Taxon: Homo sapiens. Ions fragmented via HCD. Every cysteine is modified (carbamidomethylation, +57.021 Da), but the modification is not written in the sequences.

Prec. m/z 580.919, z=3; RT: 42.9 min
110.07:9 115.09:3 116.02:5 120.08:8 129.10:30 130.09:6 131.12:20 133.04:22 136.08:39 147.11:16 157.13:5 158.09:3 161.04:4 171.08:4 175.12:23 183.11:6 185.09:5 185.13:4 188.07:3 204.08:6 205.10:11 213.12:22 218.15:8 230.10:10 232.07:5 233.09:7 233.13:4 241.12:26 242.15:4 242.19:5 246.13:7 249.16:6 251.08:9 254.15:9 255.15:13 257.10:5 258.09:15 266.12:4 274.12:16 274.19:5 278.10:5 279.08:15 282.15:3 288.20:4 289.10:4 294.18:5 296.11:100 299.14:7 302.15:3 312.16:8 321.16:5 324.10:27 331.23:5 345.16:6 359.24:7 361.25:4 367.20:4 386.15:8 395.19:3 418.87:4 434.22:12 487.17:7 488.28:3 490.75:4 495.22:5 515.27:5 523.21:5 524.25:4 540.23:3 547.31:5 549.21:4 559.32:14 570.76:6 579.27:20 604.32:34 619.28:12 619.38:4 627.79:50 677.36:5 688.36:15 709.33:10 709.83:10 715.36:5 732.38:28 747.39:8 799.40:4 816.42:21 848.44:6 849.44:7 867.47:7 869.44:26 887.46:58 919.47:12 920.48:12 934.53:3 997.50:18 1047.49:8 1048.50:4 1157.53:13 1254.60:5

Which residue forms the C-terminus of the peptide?
R, arginine.

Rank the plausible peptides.
CYYPCQHQGICVR, secure, 99%

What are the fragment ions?
- a2, 296.11
- y10^2, 627.79
- imm. Y, 136.08
- y5, 604.32
- y6, 732.38
- b2, 324.10
- y7, 869.44
- y1, 175.12
- a1, 133.04
- y9^2, 579.27
- y8, 997.50
- internal-IC, 274.12
- internal-PC, 258.09
- y9, 1157.53
- y3, 434.22
- y10-17^2, 619.28
- y11^2 iso1, 709.83
- y11^2, 709.33
- internal-PC-28, 230.10
- imm. H, 110.07
- internal-PCQ, 386.15
- internal-IC-28, 246.13
- b3, 487.17
- y9-17^2, 570.76
- internal-PCQH, 523.21
- y2, 274.19
- y6-17, 715.36
- internal-YPCQ, 549.21
- internal-CQ, 289.10
- internal-QH, 266.12
- y10^3, 418.87
- y1-17, 158.09